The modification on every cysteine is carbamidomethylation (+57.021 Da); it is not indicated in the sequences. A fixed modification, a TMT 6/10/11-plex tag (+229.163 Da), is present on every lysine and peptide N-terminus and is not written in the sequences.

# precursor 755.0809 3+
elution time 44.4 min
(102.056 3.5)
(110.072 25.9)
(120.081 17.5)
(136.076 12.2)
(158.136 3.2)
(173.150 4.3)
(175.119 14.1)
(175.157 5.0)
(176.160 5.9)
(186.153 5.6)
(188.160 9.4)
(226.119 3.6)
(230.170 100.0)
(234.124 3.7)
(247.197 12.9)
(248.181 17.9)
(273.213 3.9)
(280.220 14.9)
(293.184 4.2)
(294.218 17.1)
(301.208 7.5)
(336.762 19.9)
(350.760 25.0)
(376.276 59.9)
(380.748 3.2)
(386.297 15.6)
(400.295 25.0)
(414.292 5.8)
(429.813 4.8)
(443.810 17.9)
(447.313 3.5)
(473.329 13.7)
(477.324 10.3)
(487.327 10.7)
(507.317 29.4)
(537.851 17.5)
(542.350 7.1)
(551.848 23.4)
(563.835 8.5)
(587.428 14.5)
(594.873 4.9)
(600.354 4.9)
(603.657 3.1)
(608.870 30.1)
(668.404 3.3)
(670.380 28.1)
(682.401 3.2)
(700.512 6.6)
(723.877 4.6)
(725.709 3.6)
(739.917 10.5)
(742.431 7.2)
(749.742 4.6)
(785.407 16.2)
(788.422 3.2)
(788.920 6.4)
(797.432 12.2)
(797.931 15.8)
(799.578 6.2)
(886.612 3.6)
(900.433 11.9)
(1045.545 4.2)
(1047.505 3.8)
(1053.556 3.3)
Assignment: KLVSSENFDDYMK, 99%
Mods: only the fixed ones | Bond coverage: 12 of 12 | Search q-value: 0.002 | Protein: Fatty acid-binding protein, adipocyte (Fabp4, P04117) | Organism: Mus musculus | Measured neutral mass: 2262.221 Da | Residues whose order the peaks leave open: none
Fragment assignments: 102.056 = imm. E; 120.081 = imm. F; 136.076 = imm. Y; 230.170 = whole tag; 294.218 = b1++; 350.760 = b2++; 376.276 = y1+; 400.295 = b3++; 443.810 = b4++; 487.327 = b5++; 507.317 = y2+; 551.848 = b6++; 587.428 = b1+; 600.354 = b7-NH3++; 608.870 = b7++; 670.380 = y3+; 682.401 = b8++; 700.512 = b2+; 739.917 = b9++; 785.407 = y4+; 788.422 = b10-H2O++; 788.920 = b10-NH3++; 797.432 = b10++; 797.931 = b10++ iso1; 799.578 = b3+; 886.612 = b4+; 900.433 = y5+; 1047.505 = y6+

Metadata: The sample analysed here came from Mus musculus. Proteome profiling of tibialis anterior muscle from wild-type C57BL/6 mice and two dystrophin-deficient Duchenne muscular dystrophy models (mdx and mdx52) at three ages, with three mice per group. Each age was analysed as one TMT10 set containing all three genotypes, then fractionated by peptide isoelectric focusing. Recorded for this sample: strain: C57BL/6 background; material: tibialis anterior muscle; health: mixed: healthy and Duchenne muscular dystrophy models; time: 16 weeks of age; multiplexed genotypes: wild type, mdx, mdx52 (3 mice each); fraction: IEF fraction 61. enzyme=trypsin. The mass spectrometer used was Q Exactive, with HCD as the fragmentation method.